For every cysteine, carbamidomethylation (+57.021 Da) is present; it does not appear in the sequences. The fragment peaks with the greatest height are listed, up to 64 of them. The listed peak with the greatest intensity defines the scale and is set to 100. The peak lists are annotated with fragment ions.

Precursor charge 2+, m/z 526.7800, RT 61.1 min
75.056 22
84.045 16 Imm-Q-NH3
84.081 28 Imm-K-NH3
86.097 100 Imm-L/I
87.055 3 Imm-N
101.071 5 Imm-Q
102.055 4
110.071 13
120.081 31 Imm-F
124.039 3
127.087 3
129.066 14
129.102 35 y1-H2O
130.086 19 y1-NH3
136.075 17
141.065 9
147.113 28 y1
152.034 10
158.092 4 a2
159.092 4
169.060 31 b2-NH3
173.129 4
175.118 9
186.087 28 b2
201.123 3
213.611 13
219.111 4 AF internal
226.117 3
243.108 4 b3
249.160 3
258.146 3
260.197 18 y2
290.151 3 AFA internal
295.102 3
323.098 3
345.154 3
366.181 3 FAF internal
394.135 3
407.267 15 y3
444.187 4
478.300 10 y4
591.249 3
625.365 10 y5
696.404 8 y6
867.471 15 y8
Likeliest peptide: GQGNAFAFLK - near certain
Modifications: none
Chemical formula: C49H73N13O13
Theoretical neutral mass: 1051.5451 Da
Precursor error: +0.3 ppm
Explained intensity: 73%
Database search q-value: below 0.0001
Precursor neutral mass: 1051.545 Da
Order not shown by the fragments: G1-Q2

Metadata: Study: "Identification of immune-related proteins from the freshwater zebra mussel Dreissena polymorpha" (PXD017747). Sample: Dreissena polymorpha. Digestion protease: trypsin. The instrument used was Q Exactive HF.